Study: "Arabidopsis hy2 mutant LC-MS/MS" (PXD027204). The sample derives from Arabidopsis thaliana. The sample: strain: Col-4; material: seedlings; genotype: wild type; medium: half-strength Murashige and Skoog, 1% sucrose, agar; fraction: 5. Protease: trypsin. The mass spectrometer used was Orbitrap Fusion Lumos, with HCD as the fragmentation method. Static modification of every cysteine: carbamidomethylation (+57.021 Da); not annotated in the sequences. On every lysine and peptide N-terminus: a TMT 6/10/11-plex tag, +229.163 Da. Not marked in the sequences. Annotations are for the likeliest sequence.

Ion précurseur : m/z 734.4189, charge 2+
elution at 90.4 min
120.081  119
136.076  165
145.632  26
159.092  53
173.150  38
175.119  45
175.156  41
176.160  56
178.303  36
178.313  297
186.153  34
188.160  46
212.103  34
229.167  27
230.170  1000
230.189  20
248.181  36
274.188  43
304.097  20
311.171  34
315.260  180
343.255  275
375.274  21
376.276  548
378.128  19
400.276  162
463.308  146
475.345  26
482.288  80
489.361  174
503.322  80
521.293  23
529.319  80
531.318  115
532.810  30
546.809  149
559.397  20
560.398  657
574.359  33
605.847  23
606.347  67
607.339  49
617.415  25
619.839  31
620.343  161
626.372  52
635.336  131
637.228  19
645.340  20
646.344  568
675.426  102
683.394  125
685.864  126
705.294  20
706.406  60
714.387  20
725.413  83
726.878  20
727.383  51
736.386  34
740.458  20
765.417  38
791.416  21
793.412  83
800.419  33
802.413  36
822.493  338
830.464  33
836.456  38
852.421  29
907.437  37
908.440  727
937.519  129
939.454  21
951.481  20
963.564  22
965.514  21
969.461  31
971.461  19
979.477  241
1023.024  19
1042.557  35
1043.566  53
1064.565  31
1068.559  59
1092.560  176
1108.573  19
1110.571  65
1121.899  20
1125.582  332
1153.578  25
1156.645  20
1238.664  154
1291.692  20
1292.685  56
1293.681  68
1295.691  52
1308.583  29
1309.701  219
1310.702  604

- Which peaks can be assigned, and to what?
  376.28 y1 +K, 489.36 y2 +L, 560.40 y3 +A, 675.43 y4 +D, 822.49 y5 +F, 937.52 y6 +D, 1068.56 y7 +M, 1125.58 y8 +G, 343.26 b1 +L, 400.28 b2 +G, 531.32 b3 +M, 646.34 b4 +D, 793.41 b5 +F, 908.44 b6 +D, 979.48 b7 +A, 1092.56 b8 +L, 315.26 a1, 503.32 a3, 765.42 a5, 951.48 a7, 1064.57 a8, 725.41 prec-H2O^2, 304.10 int(GMD), 378.13 int(DFD), 120.08 F immonium, 230.17 whole tag

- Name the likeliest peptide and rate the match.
  LGMDFDALK (prob. 99%)

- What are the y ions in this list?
  y1, y2, y3, y4, y5, y6, y7 and y8.